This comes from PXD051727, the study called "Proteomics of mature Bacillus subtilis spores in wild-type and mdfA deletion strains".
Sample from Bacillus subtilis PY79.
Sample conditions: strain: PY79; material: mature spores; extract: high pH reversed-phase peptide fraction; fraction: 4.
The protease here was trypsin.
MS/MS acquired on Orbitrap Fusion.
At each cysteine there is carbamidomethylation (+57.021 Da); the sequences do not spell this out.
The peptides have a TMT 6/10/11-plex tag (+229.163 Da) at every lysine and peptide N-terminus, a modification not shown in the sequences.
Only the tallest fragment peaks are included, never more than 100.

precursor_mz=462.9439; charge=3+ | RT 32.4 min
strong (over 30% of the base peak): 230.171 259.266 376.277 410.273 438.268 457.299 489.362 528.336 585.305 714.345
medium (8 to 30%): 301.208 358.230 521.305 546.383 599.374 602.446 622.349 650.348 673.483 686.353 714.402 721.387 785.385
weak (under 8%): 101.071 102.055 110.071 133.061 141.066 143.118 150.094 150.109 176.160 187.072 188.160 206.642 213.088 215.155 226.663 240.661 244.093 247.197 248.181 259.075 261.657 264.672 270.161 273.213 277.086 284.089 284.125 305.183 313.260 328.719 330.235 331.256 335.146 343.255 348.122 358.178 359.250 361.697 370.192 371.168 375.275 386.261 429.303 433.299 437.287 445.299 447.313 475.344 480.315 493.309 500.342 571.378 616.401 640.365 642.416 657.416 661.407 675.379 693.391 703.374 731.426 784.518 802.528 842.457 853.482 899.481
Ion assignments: 376.277 y1, 489.362 y2, 602.446 y3, 673.483 y4, 802.528 y5, 301.208 b1, 438.268 b2, 585.305 b3, 714.345 b4, 785.385 b5, 359.250 y1-NH3, 784.518 y5-H2O, 521.305 b3-CH4SO, 650.348 b4-CH4SO, 721.387 b5-CH4SO, 273.213 a1, 410.273 a2, 686.353 a4, 259.075 int(M(ox)E-H2O), 277.086 int(M(ox)E), 348.122 int(M(ox)EA), 102.055 imm. E, 110.071 imm. H, 230.171 whole tag
Call: AHM(ox)EALLK, near certain, 99%
Formula: C56[13C]8H109N13[15N]2O16S; Monoisotopic mass: 1385.8107 Da; Error: -0.6 ppm; Explained intensity: 57%; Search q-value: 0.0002; Source protein: Putative acetyltransferase YjbC (yjbC, O31601); Location: 20-27; Organism: Bacillus subtilis; Neutral mass: 1385.810 Da; Order not shown by the fragments: none